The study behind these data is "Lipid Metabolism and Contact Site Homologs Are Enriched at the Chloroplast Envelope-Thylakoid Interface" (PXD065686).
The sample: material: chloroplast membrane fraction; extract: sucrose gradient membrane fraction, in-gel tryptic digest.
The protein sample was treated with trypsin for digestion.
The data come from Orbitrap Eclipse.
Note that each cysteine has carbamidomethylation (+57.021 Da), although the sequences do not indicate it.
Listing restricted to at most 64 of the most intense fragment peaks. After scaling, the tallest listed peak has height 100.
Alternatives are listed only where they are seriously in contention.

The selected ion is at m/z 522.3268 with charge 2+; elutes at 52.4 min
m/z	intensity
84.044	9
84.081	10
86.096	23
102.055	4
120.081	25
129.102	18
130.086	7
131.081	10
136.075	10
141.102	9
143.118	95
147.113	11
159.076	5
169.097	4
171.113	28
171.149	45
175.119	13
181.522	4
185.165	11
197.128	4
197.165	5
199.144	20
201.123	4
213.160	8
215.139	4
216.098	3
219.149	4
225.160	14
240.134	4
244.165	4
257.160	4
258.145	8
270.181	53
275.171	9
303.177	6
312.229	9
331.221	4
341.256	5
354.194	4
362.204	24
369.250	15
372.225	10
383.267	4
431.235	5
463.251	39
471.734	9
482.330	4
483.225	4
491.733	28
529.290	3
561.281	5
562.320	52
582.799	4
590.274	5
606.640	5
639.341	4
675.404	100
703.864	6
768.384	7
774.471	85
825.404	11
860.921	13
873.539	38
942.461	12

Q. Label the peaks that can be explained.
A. y1 = 147.113; y2 = 275.171; y3 = 362.204; y4 = 463.251; y5 = 562.320; y6 = 675.404; y7 = 774.471; y8 = 873.539; b2 = 171.113; b3 = 270.181; b4 = 369.250; b5 = 482.330; y1-H2O = 129.102; y1-NH3 = 130.086; y2-H2O = 257.160; y2-NH3 = 258.145; a2 = 143.118; a4 = 341.256; internal-VV-CO = 171.149; internal-IV-CO = 185.165; internal-VV = 199.144; internal-VT = 201.123; internal-IV = 213.160; internal-SQ = 216.098; internal-IVV = 312.229; imm. Q-NH3 = 84.044; imm. K-NH3 = 84.081; imm. L/I = 86.096

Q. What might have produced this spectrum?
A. GIVVLVTSQK - 99%

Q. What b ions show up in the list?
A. b2, b3, b4 and b5.